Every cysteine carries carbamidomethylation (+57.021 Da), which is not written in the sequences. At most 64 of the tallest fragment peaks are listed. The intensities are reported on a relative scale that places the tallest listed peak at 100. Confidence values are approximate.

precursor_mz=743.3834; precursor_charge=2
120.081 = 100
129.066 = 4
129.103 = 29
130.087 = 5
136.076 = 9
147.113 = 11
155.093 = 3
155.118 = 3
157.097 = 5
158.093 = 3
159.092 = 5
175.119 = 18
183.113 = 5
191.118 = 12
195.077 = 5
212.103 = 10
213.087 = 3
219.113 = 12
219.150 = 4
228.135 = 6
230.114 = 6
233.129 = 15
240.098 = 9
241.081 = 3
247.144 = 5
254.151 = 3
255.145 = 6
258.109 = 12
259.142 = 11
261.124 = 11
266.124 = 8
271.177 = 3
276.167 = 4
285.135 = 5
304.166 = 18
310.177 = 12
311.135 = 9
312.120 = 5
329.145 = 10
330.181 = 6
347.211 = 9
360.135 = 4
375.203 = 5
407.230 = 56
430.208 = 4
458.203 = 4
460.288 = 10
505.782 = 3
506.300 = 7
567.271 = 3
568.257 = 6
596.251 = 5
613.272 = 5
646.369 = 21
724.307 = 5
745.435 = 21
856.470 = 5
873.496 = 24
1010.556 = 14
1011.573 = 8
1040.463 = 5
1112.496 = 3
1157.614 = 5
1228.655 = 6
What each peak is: 175.119: y1 +R; 276.167: y2 +T; 460.288: y4 +LA; 646.369: y5 +W; 745.435: y6 +V; 873.496: y7 +Q; 1010.556: y8 +H; 505.782: y8²⁺; 1157.614: y9 +F; 1228.655: y10 +A; 258.109: b2 +QE; 329.145: b3 +A; 613.272: b5 +FH; 158.093: y1-NH3; 259.142: y2-NH3; 330.181: y3-NH3; 856.470: y7-NH3; 240.098: b2-H2O; 241.081: b2-NH3; 311.135: b3-H2O; 312.120: b3-NH3; 458.203: b4-H2O; 596.251: b5-NH3; 724.307: b6-NH3; 230.114: a2; 191.118: int AF-CO; 219.113: int AF; 228.135: int QV; 266.124: int HQ; 285.135: int FH; 120.081: imm. F; 159.092: imm. W
Plausible peptides:
- QEAFHQVWLATR (99%)
Modifications: none | Chemical formula: C68H100N20O18 | Error: -0.1 ppm | Bond coverage: 9 of 11 | Organism: Proteus mirabilis | Observed mass: 1484.752 Da
Probably mixed in: GVFAAGDCTTVPYK (2+), giving 147.113: y1; 157.097: b2; 304.166: b3; 310.177: y2; 375.203: b4; 407.230: y3; 506.300: y4

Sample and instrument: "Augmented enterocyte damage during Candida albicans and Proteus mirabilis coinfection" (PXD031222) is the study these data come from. The study covers Candida albicans and Proteus mirabilis HI4320. Recorded for this sample: strain: HI4320; medium: KBM cell culture medium; treatment: none (unconditioned medium); time: 5 h. The protease used was trypsin. MS used: Q Exactive HF.